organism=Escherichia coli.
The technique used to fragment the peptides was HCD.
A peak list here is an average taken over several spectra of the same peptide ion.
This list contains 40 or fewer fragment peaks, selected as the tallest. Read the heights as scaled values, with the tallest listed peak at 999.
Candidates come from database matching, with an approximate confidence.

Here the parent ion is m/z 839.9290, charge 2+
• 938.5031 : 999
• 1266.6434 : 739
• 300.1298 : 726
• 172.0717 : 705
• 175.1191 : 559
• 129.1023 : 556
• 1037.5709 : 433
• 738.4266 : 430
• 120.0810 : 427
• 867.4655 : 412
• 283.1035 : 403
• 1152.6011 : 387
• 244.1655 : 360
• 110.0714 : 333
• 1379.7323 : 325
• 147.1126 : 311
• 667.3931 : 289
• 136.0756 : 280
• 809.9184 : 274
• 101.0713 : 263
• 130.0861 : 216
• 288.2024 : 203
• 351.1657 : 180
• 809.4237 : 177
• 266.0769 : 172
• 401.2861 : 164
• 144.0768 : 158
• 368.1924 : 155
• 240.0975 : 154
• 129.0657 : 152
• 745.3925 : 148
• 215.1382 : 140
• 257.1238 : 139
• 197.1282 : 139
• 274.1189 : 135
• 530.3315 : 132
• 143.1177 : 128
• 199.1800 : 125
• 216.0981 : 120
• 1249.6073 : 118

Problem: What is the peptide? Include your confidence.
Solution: (carb)-QQLNDVAEAHELLR [99%]

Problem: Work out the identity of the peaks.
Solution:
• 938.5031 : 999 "y8+"
• 1266.6434 : 739 "y11+"
• 300.1298 : 726 "b2+"
• 172.0717 : 705 "b1+"
• 175.1191 : 559 "y1+"
• 129.1023 : 556 "unassigned"
• 1037.5709 : 433 "y9+"
• 738.4266 : 430 "y6+"
• 120.0810 : 427 "unassigned"
• 867.4655 : 412 "y7+"
• 283.1035 : 403 "b2-NH3+"
• 1152.6011 : 387 "y10+"
• 244.1655 : 360 "unassigned"
• 110.0714 : 333 "H immonium"
• 1379.7323 : 325 "y12+"
• 147.1126 : 311 "unassigned"
• 667.3931 : 289 "y5+"
• 136.0756 : 280 "unassigned"
• 809.9184 : 274 "unassigned"
• 101.0713 : 263 "Q immonium"
• 130.0861 : 216 "unassigned"
• 288.2024 : 203 "y2+"
• 351.1657 : 180 "unassigned"
• 809.4237 : 177 "unassigned"
• 266.0769 : 172 "unassigned"
• 401.2861 : 164 "y3+"
• 144.0768 : 158 "a1+"
• 368.1924 : 155 "unassigned"
• 240.0975 : 154 "unassigned"
• 129.0657 : 152 "unassigned"
• 745.3925 : 148 "y13-H2O++"
• 215.1382 : 140 "unassigned"
• 257.1238 : 139 "unassigned"
• 197.1282 : 139 "unassigned"
• 274.1189 : 135 "unassigned"
• 530.3315 : 132 "y4+"
• 143.1177 : 128 "unassigned"
• 199.1800 : 125 "unassigned"
• 216.0981 : 120 "unassigned"
• 1249.6073 : 118 "y11-NH3+"

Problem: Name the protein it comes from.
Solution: Probable pyruvate-flavodoxin oxidoreductase (ydbK, P52647), residues 934 to 947.

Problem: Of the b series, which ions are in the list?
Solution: b1 and b2.

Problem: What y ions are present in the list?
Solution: y1, y2, y3, y4, y5, y6, y7, y8, y9, y10, y11 and y12.